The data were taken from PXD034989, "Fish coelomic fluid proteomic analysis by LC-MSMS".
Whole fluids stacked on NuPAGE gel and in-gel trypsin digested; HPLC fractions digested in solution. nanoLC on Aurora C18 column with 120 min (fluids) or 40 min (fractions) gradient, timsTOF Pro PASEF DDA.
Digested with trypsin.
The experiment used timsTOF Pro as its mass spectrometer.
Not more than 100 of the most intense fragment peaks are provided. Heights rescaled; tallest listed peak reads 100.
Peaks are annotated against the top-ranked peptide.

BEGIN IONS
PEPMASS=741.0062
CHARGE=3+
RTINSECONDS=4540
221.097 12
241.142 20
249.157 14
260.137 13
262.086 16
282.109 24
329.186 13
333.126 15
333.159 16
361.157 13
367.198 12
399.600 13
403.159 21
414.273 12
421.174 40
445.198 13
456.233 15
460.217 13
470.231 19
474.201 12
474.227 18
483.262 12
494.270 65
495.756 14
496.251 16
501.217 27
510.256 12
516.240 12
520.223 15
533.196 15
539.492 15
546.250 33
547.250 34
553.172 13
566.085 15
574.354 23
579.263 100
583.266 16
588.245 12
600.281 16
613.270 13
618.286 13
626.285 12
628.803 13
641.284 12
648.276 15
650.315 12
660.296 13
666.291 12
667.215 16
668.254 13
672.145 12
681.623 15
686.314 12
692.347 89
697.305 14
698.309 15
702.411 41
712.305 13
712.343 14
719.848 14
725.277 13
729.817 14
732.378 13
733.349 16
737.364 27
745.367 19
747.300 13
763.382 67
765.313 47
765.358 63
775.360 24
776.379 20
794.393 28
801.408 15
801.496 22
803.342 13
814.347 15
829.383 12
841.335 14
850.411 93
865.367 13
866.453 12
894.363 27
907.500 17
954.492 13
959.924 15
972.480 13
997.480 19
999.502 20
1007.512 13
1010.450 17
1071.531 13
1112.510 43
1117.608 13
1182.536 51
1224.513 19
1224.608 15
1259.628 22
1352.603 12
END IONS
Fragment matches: y5+ = 579.263, y6+ +I = 692.347, y7+ +A = 763.382, y8+ +S = 850.411, y9+ +F = 997.480, y10+ +D = 1112.510, b3+ +GM[+15.9949]G = 262.086, b4+ +V = 361.157, b5+ +V = 460.217, b6+ +S = 547.250, b7+ +A = 618.286, b8+ +F = 765.358, b13+ = 1224.513, y4-H2O+ = 474.227, y7-H2O+ = 745.367, y11-H2O++ = 583.266, b7-H2O+ = 600.281, a4+ = 333.159, a8+ = 737.364, internal-FGDT = 421.174
Call: GM[+15.9949]GVVSAFGDTADFSAISEDTK
Confidence in the match: very strong
Precursor error: +3.4 ppm; Share of listed intensity explained: 35%; Order taken from the database: G1-G3, G9-A12, S18-K22